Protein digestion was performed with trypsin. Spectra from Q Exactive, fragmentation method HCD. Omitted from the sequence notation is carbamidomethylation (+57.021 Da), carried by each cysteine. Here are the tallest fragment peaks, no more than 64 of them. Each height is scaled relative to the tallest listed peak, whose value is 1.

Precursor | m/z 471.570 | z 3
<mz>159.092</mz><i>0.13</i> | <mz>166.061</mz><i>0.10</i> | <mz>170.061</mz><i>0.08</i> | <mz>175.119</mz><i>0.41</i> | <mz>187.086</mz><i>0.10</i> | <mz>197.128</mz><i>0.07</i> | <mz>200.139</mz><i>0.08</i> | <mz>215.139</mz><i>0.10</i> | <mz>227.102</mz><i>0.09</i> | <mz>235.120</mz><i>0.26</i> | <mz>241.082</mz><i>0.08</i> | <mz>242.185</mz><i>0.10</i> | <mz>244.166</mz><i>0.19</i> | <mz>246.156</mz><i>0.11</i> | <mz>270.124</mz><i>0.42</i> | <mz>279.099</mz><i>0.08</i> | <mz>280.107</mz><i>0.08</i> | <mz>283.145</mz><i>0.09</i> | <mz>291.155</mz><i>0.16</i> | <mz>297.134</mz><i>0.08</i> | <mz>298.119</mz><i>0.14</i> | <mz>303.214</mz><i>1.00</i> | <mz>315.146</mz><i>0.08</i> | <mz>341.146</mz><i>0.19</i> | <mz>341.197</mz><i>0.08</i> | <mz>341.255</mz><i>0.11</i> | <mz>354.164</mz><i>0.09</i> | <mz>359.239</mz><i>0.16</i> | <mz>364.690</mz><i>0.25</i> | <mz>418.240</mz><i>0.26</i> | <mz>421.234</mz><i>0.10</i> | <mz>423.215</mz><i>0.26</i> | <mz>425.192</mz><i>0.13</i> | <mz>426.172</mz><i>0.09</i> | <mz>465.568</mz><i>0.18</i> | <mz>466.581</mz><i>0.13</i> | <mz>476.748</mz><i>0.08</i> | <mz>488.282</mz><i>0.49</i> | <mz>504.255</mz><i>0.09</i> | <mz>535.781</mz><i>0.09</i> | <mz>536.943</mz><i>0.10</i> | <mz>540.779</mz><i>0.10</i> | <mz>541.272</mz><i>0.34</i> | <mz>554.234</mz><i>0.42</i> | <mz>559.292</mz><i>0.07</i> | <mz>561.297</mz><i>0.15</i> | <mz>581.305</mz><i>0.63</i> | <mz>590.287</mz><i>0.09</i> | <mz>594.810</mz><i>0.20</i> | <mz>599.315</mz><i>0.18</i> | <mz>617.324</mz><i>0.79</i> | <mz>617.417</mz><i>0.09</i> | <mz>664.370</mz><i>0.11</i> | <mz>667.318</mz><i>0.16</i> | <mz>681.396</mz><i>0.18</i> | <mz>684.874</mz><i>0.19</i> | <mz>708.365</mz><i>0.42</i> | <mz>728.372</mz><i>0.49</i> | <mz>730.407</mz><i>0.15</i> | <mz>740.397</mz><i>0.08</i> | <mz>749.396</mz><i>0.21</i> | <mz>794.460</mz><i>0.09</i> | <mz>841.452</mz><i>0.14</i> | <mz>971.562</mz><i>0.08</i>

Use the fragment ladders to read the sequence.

From precursor m/z 471.570 and charge 3+, the neutral mass comes to 1411.688 Da.

Start at 19.018 (water plus a proton) and follow the y series from the C-terminus:
y1 175.119: +156.101 = R
y2 303.214: +128.095 = K
y3 418.240: +115.026 = D
y4 581.305: +163.065 = Y
y5 728.372: +147.067 = F
y6 841.452: +113.080 = L/I
Interval from the last y ion to the full peptide (MH+): 571.24 = unidentified residues

These singly charged ions give only part of the sequence: [gap 571.24]LFYDKR. Leu and Ile weigh the same, so both are written L.

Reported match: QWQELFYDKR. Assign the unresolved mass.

571.24 = QWQE (calculated 571.239)
Calculated mass 1411.688 Da; observed 1411.688 Da.

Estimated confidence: 99%
Peak annotations: 175.12 y1; 303.21 y2; 418.24 y3; 581.31 y4; 291.16 y4 2+; 728.37 y5; 364.69 y5 2+; 841.45 y6; 421.23 y6 2+; 315.15 b2; 476.75 y7-H2O 2+; 540.78 y8-H2O 2+; 541.27 y8-NH3 2+; 297.13 b2-H2O; 298.12 b2-NH3; 425.19 b3-H2O; 426.17 b3-NH3; 554.23 b4-H2O; 667.32 b5-H2O; 465.57 precursor-H2O 3+; 279.10 int. YD; 159.09 W immonium
Likely also present: IKVPENIEEIAR, charge 3, m/z 470.94; its peaks: 242.19 b2; 246.16 y2; 341.26 b3; 359.24 y3; 488.28 y4; 617.32 y5; 681.40 b6; 730.41 y6